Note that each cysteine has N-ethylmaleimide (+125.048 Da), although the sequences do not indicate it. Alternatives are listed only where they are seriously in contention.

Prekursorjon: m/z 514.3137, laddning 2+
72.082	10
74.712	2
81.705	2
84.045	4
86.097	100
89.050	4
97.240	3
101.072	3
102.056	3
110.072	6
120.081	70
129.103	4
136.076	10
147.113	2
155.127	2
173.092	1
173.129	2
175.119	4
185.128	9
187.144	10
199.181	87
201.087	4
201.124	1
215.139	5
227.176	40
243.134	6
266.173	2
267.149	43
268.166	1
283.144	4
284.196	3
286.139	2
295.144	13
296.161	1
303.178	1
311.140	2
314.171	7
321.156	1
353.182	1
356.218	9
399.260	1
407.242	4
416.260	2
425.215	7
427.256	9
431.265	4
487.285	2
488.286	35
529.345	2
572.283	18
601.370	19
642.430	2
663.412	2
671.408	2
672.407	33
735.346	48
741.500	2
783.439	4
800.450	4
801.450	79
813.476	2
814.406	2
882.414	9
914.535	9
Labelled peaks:
72.082,immonium V
84.045,immonium E-H2O
86.097,immonium L/I
102.056,immonium E
120.081,immonium F
173.092,int. EA-CO
185.128,y1+
199.181,a2+
201.087,int. EA
215.139,int. LE-CO
227.176,b2+
243.134,int. LE
284.196,y2+
296.161,int. LEA-H2O
314.171,int. LEA
356.218,b3+
399.260,a4+
427.256,b4+
431.265,y3+
488.286,y4+
601.370,y5+
672.407,y6+
783.439,y7-H2O+
801.450,y7+
914.535,y8+
Match: LLEAIGFVR(+10)
Reliability: 99%
Modified residues: a heavy SILAC label on R9; Theoretical neutral mass: 1026.6101 Da; Error: +2.6 ppm; Bonds covered: 8 of 8; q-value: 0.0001; Source protein: Peptide-N(4)-(N-acetyl-beta-glucosaminyl)asparagine amidase (Pngl, Q7KRR5); Position in protein: 78-86; Species: Drosophila melanogaster; Residues whose order the peaks leave open: none

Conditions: The sample originates from Drosophila melanogaster. Sample conditions: strain: S2R+; material: cells; silac mix: Hakai knockdown (heavy) vs lacZ control knockdown (light), forward. The protein sample was treated with trypsin for digestion. Spectra from Q Exactive Plus, fragmentation method HCD.